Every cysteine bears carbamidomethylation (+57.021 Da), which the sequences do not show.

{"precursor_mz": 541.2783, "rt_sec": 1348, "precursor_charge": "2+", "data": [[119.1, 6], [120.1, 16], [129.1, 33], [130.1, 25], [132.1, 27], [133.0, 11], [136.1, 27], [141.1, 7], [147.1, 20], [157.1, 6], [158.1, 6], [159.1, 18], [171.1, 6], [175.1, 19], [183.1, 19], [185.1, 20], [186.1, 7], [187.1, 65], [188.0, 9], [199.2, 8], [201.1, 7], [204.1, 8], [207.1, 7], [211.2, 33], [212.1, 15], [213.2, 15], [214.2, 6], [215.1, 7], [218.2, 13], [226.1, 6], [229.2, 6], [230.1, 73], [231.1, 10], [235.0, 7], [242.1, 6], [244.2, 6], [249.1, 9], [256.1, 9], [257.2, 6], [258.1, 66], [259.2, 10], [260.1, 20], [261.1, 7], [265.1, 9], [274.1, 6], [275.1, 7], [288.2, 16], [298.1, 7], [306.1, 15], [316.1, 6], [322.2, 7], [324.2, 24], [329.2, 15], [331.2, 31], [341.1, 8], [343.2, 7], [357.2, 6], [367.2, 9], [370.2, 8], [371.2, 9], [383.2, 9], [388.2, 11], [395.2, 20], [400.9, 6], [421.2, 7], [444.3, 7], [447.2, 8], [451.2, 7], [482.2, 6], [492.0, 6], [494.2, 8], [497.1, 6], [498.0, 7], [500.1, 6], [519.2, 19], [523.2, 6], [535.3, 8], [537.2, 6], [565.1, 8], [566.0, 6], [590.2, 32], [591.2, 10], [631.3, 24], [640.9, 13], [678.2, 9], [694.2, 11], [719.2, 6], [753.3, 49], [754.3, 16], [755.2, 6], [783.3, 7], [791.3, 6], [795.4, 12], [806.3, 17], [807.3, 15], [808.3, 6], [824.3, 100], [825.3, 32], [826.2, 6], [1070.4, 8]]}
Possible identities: {"AWAYAMQLK": "99%"}
Modifications: none
Calculated monoisotopic mass: 1080.5426 Da
Share of listed intensity explained: 40%
Bond coverage: 7 of 8
Precursor neutral mass: 1080.542 Da
Stretches of unproven order: A1-W2
Fragment annotation: 147.1 y1, 260.1 y2, 388.2 y3, 519.2 y4, 590.2 y5, 753.3 y6, 824.3 y7, 258.1 b2, 329.2 b3, 694.2 b6, 129.1 y1-H2O, 242.1 y2-H2O, 370.2 y3-H2O, 371.2 y3-NH3, 230.1 a2, 136.1 immonium Y, 159.1 immonium W, 591.2 y5 iso1, 754.3 y6 iso1, 825.3 y7 iso1

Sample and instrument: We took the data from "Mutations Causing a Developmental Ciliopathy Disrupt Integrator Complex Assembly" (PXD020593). Species in the dataset: Drosophila melanogaster and Homo sapiens. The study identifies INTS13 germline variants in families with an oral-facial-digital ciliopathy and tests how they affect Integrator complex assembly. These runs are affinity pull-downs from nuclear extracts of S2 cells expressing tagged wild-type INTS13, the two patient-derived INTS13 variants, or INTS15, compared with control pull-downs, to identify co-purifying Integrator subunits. Proteolysis: trypsin. The peptides were measured on Orbitrap Fusion. Expect fragment mass errors of up to 0.5 m/z.